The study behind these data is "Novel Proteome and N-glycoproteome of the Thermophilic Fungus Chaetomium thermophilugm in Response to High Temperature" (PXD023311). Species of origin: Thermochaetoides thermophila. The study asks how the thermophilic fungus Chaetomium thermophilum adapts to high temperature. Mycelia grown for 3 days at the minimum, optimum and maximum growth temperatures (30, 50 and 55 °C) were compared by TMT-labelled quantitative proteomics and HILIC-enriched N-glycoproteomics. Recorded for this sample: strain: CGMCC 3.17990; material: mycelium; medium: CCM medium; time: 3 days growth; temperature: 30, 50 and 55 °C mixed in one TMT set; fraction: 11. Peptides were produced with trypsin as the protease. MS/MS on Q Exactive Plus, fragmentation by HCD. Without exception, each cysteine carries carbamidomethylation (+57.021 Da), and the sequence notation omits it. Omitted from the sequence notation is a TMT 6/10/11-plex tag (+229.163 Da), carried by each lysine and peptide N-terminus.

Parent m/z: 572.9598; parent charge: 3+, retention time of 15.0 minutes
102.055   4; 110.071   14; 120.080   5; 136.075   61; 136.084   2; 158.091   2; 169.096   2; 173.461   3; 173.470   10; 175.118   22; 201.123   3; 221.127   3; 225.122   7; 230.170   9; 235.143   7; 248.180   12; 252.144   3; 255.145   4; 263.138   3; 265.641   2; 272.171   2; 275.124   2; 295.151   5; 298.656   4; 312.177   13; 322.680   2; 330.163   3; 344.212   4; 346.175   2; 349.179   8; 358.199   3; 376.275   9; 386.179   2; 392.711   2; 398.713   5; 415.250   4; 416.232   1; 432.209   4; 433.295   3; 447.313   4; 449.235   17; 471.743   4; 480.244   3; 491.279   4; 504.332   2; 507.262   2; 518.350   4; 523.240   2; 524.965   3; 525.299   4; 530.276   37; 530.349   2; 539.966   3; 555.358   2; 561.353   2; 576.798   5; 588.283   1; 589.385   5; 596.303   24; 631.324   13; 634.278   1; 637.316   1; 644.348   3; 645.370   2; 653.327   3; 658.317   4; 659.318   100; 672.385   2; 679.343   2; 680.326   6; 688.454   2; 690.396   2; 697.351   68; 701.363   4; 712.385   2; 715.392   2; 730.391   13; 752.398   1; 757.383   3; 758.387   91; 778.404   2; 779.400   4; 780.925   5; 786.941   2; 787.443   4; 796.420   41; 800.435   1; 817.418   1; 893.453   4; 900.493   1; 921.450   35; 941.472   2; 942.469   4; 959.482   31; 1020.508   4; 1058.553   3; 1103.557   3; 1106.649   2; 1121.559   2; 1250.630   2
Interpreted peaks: 175.118 -> y1; 312.177 -> y2; 449.235 -> y3; 225.122 -> y3²⁺; 596.303 -> y4; 298.656 -> y4²⁺; 697.351 -> y5; 349.179 -> y5²⁺; 796.420 -> y6; 398.713 -> y6²⁺; 959.482 -> y7; 480.244 -> y7²⁺; 1058.553 -> y8; 344.212 -> b1; 415.250 -> b2; 530.276 -> b3; 659.318 -> b4; 758.387 -> b5; 921.450 -> b6; 1121.559 -> b8; 158.091 -> y1-NH3; 295.151 -> y2-NH3; 432.209 -> y3-NH3; 679.343 -> y5-H2O; 680.326 -> y5-NH3; 778.404 -> y6-H2O; 779.400 -> y6-NH3; 941.472 -> y7-H2O; 1103.557 -> b8-H2O; 1250.630 -> b9-H2O; 631.324 -> a4; 730.391 -> a5; 893.453 -> a6; 201.123 -> int. VT; 235.143 -> int. VY-CO; 263.138 -> int. VY; 275.124 -> int. HH; 386.179 -> int. TFH; 523.240 -> int. TFHH; 102.055 -> immonium E; 110.071 -> immonium H; 120.080 -> immonium F; 136.075 -> immonium Y; 230.170 -> whole tag
Candidate peptides:
- NAN(deam)EVYVTFHHR | very likely
Mods: deamidation on N3 | Chemical formula: C74[13C]4H114N21[15N]O22 | Monoisotopic mass: 1715.8583 Da | Matched intensity: 80% | Bond coverage: 11 of 11 | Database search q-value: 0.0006 | Stretches of unproven order: none